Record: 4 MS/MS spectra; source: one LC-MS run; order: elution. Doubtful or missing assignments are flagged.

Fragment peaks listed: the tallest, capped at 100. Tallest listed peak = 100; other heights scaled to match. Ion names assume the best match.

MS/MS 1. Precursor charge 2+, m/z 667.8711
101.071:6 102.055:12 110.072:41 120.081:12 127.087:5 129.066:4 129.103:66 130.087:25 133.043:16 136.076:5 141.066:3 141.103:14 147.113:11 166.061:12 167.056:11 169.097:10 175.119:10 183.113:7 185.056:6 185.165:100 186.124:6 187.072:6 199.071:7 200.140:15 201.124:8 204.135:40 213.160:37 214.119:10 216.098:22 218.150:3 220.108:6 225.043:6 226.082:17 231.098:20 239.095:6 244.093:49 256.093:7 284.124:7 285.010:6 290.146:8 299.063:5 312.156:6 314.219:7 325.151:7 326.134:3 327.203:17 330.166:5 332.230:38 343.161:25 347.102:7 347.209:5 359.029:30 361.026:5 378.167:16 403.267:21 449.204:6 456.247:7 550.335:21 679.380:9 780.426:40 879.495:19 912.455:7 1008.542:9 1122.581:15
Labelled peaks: {"y1": 147.113, "y2": 332.230, "y3": 403.267, "y4": 550.335, "y5": 679.380, "y6": 780.426, "y7": 879.495, "y8": 1008.542, "y9": 1122.581, "b2": 213.160, "b3": 327.203, "b4": 456.247, "y1-H2O": 129.103, "y1-NH3": 130.087, "y2-H2O": 314.219, "a2": 185.165, "EVT-H2O internal": 312.156, "VNE-H2O internal": 325.151, "EVT internal": 330.166, "VNE internal": 343.161, "TEF internal": 378.167, "TEFA internal": 449.204, "E immonium": 102.055, "F immonium": 120.081}
Assignment: LVNEVTEFAK[+57.0215]K
Estimated confidence: fair, 75%

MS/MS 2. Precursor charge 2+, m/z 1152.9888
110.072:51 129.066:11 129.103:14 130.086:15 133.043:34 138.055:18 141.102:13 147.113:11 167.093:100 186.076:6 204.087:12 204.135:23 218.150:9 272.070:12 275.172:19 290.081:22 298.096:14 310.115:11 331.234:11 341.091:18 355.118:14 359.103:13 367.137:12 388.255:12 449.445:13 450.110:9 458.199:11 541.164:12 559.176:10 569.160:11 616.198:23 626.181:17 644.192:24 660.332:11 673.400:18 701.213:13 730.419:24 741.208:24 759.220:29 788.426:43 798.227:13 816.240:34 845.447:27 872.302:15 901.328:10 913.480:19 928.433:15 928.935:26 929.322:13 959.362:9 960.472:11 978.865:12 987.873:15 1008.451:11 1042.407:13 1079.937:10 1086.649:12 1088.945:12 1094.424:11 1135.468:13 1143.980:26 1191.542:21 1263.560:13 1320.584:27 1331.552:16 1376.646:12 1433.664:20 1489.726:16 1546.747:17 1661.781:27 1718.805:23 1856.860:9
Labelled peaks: {"y1": 147.113, "y2": 218.150, "y3": 331.234, "y6": 673.400, "y7": 788.426, "y8": 960.472, "y10": 1191.542, "y11": 1320.584, "y12": 1433.664, "y13": 1546.747, "y14": 1661.781, "y15": 1718.805, "y16^2+": 928.433, "y17^2+": 1008.451, "b2": 290.081, "b3": 450.110, "b5": 644.192, "b6": 759.220, "b7": 872.302, "b16^2+": 987.873, "b18^2+": 1079.937, "y1-H2O": 129.103, "y1-NH3": 130.086, "b2-H2O": 272.070, "b4-H2O": 569.160, "b5-H2O": 626.181, "b6-H2O": 741.208, "b16-H2O^2+": 978.865, "a5": 616.198, "precursor-H2O^2+": 1143.980, "C[+57.0215]H internal": 298.096, "HGD internal": 310.115, "C[+57.0215]HG internal": 355.118, "DRAD internal": 458.199, "H immonium": 110.072, "C(cam) immonium": 133.043, "y16^2+ 13C": 928.935}
Assignment: EC[+57.0215]C[+57.0215]HGDLLEC[+57.0215]AD[+57.0215]DRADLAK
Estimated confidence: tentative, 50%
Close rivals: EC[+57.0215]C[+57.0215]HGDLLEC[+57.0215]ADD[+57.0215]RADLAK [speculative, 15%]; EC[+57.0215]C[+57.0215]HGDLLEC[+57.0215]ADDRAD[+57.0215]LAK [speculative, 10%]

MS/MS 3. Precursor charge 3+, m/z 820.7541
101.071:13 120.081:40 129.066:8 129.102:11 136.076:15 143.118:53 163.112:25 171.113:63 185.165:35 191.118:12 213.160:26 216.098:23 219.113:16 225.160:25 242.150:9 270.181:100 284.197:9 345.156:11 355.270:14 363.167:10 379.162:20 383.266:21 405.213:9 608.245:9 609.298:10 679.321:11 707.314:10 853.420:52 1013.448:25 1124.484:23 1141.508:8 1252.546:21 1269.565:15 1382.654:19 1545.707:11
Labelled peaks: {"y5": 609.298, "y7": 853.420, "y8": 1013.448, "y9": 1141.508, "y10": 1269.565, "y11": 1382.654, "y12": 1545.707, "b2": 171.113, "b3": 270.181, "b4": 383.266, "y1-H2O": 129.102, "y9-NH3": 1124.484, "y10-NH3": 1252.546, "a2": 143.118, "a4": 355.270, "LV-CO internal": 185.165, "AF-CO internal": 191.118, "LV internal": 213.160, "SQ internal": 216.098, "AF internal": 219.113, "LQ internal": 242.150, "LVA internal": 284.197, "FSQ-H2O internal": 345.156, "FSQ internal": 363.167, "SQY internal": 379.162, "QYL internal": 405.213, "PFED[-18.0106]H internal": 608.245, "PFED[-18.0106]HV internal": 707.314, "Q immonium": 101.071, "F immonium": 120.081, "Y immonium": 136.076}
Assignment: GLVLVAFSQYLQQC[+57.0215]PFED[-18.0106]HVK
Estimated confidence: tentative, 60%
Close rivals: GLVLVAFSQYLQQC[+57.0215]PFE[-18.0106]DHVK [speculative, 25%]

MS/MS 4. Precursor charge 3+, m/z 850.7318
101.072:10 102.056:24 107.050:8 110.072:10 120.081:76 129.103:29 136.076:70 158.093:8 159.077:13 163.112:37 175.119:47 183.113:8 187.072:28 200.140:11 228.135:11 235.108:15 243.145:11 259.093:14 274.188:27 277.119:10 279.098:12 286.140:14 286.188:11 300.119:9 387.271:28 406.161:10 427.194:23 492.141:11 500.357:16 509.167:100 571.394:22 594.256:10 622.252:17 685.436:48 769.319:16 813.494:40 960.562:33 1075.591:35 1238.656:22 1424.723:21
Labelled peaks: {"y1": 175.119, "y2": 274.188, "y3": 387.271, "y4": 500.357, "y5": 571.394, "y6": 685.436, "y7": 813.494, "y8": 960.562, "y9": 1075.591, "y10": 1238.656, "y12": 1424.723, "b2": 243.145, "b4": 509.167, "b5": 622.252, "b6": 769.319, "y1-NH3": 158.093, "b4-NH3": 492.141, "a5": 594.256, "GE-CO internal": 159.077, "GE internal": 187.072, "EE internal": 259.093, "FE internal": 277.119, "YD internal": 279.098, "EVG internal": 286.140, "FEE internal": 406.161, "Q immonium": 101.072, "E immonium": 102.056, "F immonium": 120.081, "Y immonium": 136.076}
Assignment: KNC[+47.9847]DLFEEVGEYDFQNALIVR
Estimated confidence: good, 85%

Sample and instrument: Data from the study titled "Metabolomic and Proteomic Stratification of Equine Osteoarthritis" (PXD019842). Organism of origin: Equus caballus. Sample details: material: synovial fluid; extract: native (no depletion). The digesting enzyme was trypsin. The instrument in this experiment was Q Exactive.